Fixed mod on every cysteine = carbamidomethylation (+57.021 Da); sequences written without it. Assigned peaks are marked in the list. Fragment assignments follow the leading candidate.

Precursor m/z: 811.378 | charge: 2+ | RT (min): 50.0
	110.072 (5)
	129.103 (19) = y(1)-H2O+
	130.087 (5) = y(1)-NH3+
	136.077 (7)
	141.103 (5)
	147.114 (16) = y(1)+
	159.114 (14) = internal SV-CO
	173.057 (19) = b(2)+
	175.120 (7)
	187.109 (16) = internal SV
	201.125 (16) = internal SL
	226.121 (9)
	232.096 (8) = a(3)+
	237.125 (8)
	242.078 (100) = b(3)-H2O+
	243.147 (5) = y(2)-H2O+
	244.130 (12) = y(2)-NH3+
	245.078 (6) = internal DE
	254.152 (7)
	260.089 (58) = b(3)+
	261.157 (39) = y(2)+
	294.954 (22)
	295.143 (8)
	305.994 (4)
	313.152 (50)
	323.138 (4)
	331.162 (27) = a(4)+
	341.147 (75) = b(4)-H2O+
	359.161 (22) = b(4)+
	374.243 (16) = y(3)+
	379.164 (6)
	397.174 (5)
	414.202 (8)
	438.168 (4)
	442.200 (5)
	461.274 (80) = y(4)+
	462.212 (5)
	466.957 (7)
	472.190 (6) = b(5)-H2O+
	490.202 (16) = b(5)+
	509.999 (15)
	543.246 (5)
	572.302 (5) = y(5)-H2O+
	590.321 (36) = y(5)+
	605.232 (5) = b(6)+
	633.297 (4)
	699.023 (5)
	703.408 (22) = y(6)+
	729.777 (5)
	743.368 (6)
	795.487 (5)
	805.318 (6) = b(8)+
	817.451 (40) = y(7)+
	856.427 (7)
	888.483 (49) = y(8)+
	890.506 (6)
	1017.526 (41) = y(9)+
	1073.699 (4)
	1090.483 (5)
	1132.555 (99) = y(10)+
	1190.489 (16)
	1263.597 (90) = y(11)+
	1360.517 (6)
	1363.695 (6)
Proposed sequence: N[Deamidated]GSVMDEANLESLNK
Certainty: 99%
Next best: nothing close
Mods: deamidation on N1
Formula: C65H108N18O28S
Calculated mass: 1620.7301 Da
Species: Homo sapiens
Observed mass: 1620.741 Da
Residues the ladder does not order: N1-G2

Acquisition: Sample from Homo sapiens. The peptide ions were fragmented by HCD.